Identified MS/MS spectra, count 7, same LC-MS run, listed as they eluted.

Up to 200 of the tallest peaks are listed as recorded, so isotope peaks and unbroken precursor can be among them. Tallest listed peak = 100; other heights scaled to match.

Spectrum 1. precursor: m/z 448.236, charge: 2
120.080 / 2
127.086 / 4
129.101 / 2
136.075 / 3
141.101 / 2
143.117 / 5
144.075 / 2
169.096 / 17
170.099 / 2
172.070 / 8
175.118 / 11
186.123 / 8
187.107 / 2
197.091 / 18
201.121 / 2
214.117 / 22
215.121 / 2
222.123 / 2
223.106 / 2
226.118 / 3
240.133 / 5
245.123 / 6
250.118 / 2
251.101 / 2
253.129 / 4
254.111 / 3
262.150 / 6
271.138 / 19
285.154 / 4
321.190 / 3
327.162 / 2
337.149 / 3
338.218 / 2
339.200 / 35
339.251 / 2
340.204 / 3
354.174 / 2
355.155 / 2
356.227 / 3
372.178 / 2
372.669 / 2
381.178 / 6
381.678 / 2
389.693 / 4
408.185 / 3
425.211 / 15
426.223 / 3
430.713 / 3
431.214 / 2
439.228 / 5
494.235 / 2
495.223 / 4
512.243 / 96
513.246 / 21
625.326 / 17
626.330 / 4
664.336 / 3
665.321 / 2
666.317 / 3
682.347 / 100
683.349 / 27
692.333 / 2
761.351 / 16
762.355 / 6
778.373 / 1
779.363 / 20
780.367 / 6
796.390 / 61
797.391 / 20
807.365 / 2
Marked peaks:
mz,ion
136.08,imm(Y)
144.08,internal NG-28
172.07,internal NG
175.12,y1
186.12,a2
197.09,b2-17
201.12,internal LS
214.12,b2
215.12,b2 iso1
223.11,internal SY-28
245.12,y2-17
251.10,internal SY
253.13,b3-18
254.11,b3-17
262.15,y2
271.14,b3
285.15,internal NGL
389.69,y7-18^2
408.19,y3-17
425.21,y3
439.23,prec-18^2
494.24,y4-18
512.24,y4
513.25,y4 iso1
625.33,y5
626.33,y5 iso1
664.34,y6-18
665.32,y6-17
682.35,y6
683.35,y6 iso1
778.37,y7-18
779.36,y7-17
780.37,y7-17 iso1
796.39,y7
797.39,y7 iso1
Call: VNGLSYSR
Estimated confidence: 99%

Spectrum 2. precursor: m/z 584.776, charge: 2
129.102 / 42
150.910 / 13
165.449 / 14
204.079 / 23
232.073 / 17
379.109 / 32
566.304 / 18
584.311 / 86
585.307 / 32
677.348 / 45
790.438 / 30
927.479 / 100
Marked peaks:
mz,ion
204.08,a2
232.07,b2
379.11,b3
677.35,y7
790.44,y8
Call: C(cam)AM(ox)ITGSSGLR
Estimated confidence: 90%

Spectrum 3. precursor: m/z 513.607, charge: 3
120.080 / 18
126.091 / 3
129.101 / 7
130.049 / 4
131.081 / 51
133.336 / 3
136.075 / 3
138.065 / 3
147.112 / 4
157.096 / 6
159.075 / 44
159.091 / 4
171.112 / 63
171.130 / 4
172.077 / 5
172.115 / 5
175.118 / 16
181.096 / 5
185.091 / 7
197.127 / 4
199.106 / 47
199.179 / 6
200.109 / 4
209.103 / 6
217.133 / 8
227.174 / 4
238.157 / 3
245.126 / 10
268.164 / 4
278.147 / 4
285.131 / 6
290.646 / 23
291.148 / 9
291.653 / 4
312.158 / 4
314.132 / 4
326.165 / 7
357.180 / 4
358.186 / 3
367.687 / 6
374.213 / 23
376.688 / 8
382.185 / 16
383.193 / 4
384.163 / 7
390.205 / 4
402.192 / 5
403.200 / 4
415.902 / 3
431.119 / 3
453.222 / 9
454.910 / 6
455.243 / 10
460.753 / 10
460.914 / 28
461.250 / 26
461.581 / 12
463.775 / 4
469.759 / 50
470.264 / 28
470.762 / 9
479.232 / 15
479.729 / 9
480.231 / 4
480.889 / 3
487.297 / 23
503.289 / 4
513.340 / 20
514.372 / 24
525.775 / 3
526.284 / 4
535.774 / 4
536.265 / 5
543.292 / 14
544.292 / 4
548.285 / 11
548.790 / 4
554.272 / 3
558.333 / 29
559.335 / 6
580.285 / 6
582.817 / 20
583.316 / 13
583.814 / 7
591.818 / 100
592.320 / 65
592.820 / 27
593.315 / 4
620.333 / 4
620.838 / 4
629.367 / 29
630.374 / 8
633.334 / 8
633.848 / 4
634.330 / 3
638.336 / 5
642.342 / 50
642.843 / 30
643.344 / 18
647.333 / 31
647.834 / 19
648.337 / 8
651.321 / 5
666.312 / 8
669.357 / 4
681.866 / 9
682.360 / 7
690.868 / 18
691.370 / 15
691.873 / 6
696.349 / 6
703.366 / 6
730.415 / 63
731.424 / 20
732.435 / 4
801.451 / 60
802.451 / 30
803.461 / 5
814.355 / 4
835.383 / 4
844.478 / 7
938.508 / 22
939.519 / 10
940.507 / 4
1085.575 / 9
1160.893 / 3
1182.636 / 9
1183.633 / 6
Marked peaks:
mz,ion
120.08,imm(F)
131.08,a2
157.10,internal SP-28
159.08,b2
171.11,internal PT-28
172.12,internal PT-28 iso1
175.12,y1
181.10,internal PT-18
185.09,internal SP
199.11,internal PT
200.11,internal PT iso1
209.10,internal HA
217.13,internal PF-28
245.13,internal PF
285.13,internal FH
374.21,y3
382.19,internal PFH
383.19,internal SPTP
453.22,internal PFHA
460.75,y9-18^2
460.91,y13^3
461.25,y13^3 iso1
461.58,y13^3 iso2
469.76,y9^2
470.26,y9^2 iso1
470.76,y9^2 iso2
487.30,y4
543.29,y10^2
554.27,internal PFHAT
558.33,y5
559.34,y5 iso1
580.29,internal PTPFH
582.82,y11-18^2
583.32,y11-18^2 iso1
583.81,y11-18^2 iso2
591.82,y11^2
592.32,y11^2 iso1
592.82,y11^2 iso2
629.37,y6
630.37,y6 iso1
633.33,y12-18^2
642.34,y12^2
642.84,y12^2 iso1
643.34,y12^2 iso2
651.32,internal PTPFHA
681.87,y13-18^2
690.87,y13^2
691.37,y13^2 iso1
691.87,y13^2 iso2
730.42,y7
731.42,y7 iso1
801.45,y8
802.45,y8 iso1
803.46,y8 iso2
938.51,y9
939.52,y9 iso1
1085.58,y10
1182.64,y11
1183.63,y11 iso1
Call: ASPTPFHATAALAQR
Estimated confidence: 99%

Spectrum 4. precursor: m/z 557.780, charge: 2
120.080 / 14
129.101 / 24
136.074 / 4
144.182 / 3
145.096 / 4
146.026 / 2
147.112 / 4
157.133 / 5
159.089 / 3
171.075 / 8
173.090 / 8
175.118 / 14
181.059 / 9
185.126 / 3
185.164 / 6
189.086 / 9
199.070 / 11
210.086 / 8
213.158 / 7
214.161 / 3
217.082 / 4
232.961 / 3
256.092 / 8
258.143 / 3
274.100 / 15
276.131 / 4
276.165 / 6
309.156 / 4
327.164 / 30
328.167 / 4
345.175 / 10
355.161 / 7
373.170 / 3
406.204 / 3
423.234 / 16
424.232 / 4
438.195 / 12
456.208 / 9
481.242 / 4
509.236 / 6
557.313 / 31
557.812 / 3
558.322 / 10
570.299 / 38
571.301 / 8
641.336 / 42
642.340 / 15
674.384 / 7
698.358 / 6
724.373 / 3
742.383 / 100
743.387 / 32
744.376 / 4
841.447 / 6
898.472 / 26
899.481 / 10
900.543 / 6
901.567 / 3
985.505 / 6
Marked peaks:
mz,ion
120.08,imm(F)
145.10,internal TA-28
173.09,internal TA
175.12,y1
189.09,a2
199.07,b2-18
217.08,b2
256.09,b3-18
258.14,internal GVT
274.10,b3
276.17,y2
345.18,a4
355.16,b4-18
373.17,b4
406.20,y3-17
423.23,y3
456.21,b5-18
570.30,y4
571.30,y4 iso1
641.34,y5
642.34,y5 iso1
724.37,y6-18
742.38,y6
743.39,y6 iso1
841.45,y7
898.47,y8
899.48,y8 iso1
985.51,y9
Call: ESGVTAFFTR
Estimated confidence: 99%

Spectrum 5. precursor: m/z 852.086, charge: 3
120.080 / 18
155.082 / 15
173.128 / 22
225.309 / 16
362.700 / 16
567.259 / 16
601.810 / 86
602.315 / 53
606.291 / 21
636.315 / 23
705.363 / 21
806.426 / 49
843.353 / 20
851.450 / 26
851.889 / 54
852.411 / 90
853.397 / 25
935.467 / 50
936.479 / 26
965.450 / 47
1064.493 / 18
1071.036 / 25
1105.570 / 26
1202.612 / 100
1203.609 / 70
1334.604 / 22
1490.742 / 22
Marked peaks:
mz,ion
155.08,internal GP
601.81,y12^2
602.32,y12^2 iso1
606.29,b6
636.32,y6
705.36,b7
806.43,y8
935.47,y9
936.48,y9 iso1
965.45,b9
1064.49,b10
1071.04,y21-18^2
1105.57,y11
1202.61,y12
1203.61,y12 iso1
1334.60,b13-18
1490.74,y15
Call: SNHGPLVMEVNSSPGLEGIETTTGK
Estimated confidence: 90%

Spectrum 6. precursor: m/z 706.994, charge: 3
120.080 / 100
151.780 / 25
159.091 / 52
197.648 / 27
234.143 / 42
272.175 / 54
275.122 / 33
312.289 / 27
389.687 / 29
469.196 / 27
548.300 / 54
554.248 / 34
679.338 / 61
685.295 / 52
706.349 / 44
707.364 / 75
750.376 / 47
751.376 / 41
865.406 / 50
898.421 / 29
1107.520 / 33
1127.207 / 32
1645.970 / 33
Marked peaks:
mz,ion
120.08,imm(F)
159.09,imm(W)
234.14,y2
272.18,a2
275.12,internal HH
389.69,b6^2
548.30,y5
554.25,b9^2
679.34,y6
685.30,b11^2
750.38,y7
751.38,y7 iso1
865.41,y8
Call: WIHHFGVDDFDAMTNVSK
Estimated confidence: 90%

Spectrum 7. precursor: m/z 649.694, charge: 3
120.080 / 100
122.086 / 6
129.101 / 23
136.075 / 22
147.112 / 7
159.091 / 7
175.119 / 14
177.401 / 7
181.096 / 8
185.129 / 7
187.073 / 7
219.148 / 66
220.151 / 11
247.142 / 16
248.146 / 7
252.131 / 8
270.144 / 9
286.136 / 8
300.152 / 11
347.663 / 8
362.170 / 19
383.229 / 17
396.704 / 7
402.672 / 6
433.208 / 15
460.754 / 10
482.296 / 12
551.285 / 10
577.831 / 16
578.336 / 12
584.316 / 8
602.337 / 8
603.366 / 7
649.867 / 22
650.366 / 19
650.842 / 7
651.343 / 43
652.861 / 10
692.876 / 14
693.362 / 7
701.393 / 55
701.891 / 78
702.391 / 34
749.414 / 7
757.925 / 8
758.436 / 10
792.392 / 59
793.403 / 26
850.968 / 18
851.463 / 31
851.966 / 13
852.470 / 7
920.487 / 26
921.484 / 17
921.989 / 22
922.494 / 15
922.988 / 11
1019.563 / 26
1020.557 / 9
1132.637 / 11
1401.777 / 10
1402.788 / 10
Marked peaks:
mz,ion
120.08,imm(F)
175.12,y1
185.13,internal AL
187.07,internal DA
219.15,a2
220.15,a2 iso1
247.14,b2
248.15,b2 iso1
252.13,internal PTA-18
270.14,internal PTA
286.14,internal VDA
300.15,internal DAL
362.17,b3
383.23,internal ALPT
396.70,y8^2
433.21,b4
460.75,y9^2
482.30,internal PTALV
602.34,y12^2
652.86,y13^2
692.88,y14-17^2
701.39,y14^2
701.89,y14^2 iso1
702.39,y14^2 iso2
749.41,y15-17^2
757.93,y15^2
792.39,y8
850.97,y17^2
851.46,b17^2
851.97,b17^2 iso1
852.47,b17^2 iso2
920.49,y9
921.48,y9 iso1
922.49,y9 iso2
1019.56,y10
1132.64,y11
1401.78,y14
1402.79,y14 iso1
Call: FVDALPTALVKPFSGSAAR
Estimated confidence: 99%

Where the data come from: The sample was digested using trypsin. Spectra were acquired by HCD fragmentation; the instrument was Orbitrap Exploris 480.